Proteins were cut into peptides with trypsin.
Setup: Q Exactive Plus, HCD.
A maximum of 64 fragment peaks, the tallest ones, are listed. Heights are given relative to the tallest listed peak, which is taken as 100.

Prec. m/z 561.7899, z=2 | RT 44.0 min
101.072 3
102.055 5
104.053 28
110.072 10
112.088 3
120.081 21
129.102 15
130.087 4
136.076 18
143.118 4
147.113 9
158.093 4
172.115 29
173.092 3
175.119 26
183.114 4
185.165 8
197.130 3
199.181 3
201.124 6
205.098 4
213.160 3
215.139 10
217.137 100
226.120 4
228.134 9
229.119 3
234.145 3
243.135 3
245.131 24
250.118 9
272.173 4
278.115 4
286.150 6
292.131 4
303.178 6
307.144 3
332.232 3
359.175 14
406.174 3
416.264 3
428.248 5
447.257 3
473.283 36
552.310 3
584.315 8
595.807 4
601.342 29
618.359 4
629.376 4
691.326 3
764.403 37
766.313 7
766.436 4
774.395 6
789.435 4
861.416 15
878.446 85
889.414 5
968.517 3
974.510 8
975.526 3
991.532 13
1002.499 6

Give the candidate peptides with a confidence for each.
* MLNYQGLQR	almost certain

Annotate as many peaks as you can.
101.072 Imm-Q, 104.053 Imm-M, 112.088 Imm-R-NH3, 136.076 Imm-Y, 158.093 y1-NH3, 175.119 y1, 217.137 a2, 228.134 int LN, 245.131 b2, 250.118 int NY-CO, 278.115 int NY, 286.150 y2-NH3, 292.131 int YQ, 303.178 y2, 359.175 b3, 406.174 int NYQ, 416.264 y3, 473.283 y4, 584.315 y5-NH3, 601.342 y5, 764.403 y6, 861.416 y7-NH3, 878.446 y7, 974.510 y8-NH3, 991.532 y8